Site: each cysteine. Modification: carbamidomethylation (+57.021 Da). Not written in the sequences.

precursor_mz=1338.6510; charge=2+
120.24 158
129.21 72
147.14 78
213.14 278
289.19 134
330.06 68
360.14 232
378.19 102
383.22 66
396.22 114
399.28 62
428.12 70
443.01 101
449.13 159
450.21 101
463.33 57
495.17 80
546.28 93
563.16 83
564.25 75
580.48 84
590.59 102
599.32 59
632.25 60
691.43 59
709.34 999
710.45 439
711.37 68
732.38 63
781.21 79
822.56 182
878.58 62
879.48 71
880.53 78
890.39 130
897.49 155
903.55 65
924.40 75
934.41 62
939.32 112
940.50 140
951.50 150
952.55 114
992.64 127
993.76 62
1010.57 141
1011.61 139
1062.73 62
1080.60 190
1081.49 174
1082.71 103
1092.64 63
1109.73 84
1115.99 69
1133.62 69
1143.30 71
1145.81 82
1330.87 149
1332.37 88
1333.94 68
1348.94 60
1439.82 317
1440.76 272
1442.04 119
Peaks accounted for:
y1 +K	147.14
y3 +AA	289.19
y4 +C	449.13
y6 +PY	709.34
y7 +L	822.56
y8 +E	951.50
y9 +E	1080.60
y12 +PYV	1439.82
b2 +IV	213.14
b3 +F	360.14
b8	939.32
b9 +A	1010.57
b10 +V	1109.73
y1-H2O	129.21
y6-H2O	691.43
y8-NH3	934.41
b9-H2O	992.64
a5	580.48
F immonium	120.24
y6 isotope	710.45
y8 isotope	952.55
b9-H2O isotope	993.76
y12 isotope	1440.76
Candidate: IVFFTSEDAVQPYVEELPYCAAK (confidence 0.99)
Modifications: only the fixed ones
Calculated mass: 2675.2829 Da
Intensity explained: 56%
Backbone bonds with an ion: 13 of 22

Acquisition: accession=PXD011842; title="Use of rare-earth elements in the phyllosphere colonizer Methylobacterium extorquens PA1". Material from Methylorubrum extorquens PA1 was analysed. Sample conditions: strain: PA1; material: bacterial cells. Digestion was done with trypsin. The mass spectrometer used was Orbitrap Fusion, with HCD as the fragmentation method. Fragments were measured at unit resolution, so match them within 0.5 m/z.